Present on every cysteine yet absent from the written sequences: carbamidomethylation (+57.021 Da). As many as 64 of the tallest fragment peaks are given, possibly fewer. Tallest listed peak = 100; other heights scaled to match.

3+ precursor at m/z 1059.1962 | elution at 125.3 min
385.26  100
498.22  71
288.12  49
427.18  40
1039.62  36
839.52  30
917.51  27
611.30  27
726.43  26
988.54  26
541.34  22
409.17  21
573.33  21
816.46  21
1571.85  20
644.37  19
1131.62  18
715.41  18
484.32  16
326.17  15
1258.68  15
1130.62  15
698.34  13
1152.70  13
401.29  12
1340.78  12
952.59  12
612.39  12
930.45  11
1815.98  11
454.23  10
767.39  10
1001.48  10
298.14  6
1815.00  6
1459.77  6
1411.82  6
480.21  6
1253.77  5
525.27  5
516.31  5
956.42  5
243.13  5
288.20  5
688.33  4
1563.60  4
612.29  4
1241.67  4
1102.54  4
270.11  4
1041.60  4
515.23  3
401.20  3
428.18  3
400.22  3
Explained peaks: 243.13 [b2]; 288.20 [y2]; 326.17 [internal-PLD]; 400.22 [y8-NH3^2+]; 401.29 [y3]; 454.23 [internal-PLDQ]; 516.31 [y4]; 525.27 [internal-PLDQA]; 573.33 [y5]; 644.37 [y6]; 688.33 [internal-PLDQAY]; 715.41 [y7]; 767.39 [b7]; 816.46 [y8]; 917.51 [y9]; 930.45 [b8]; 988.54 [y10]; 1001.48 [b9]; 1102.54 [b10]; 1130.62 [y12]; 1131.62 [y12 isotope]; 1241.67 [y13-NH3]; 1258.68 [y13]
Putative peptide: LEPLDQAYATTEDAQASLQAAATTAAGDLIR (99%)
Modified residues: none
Calculated monoisotopic mass: 3174.5681 Da
Intensity explained: 32%
Neutral mass: 3174.567 Da

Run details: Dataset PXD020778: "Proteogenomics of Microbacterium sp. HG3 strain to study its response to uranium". This sample is of Microbacterium sp. origin. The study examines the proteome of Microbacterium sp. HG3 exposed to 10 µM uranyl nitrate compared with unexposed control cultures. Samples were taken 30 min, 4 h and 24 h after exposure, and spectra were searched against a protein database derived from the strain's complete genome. Protease for the digest: trypsin. Instrument = Q Exactive HF.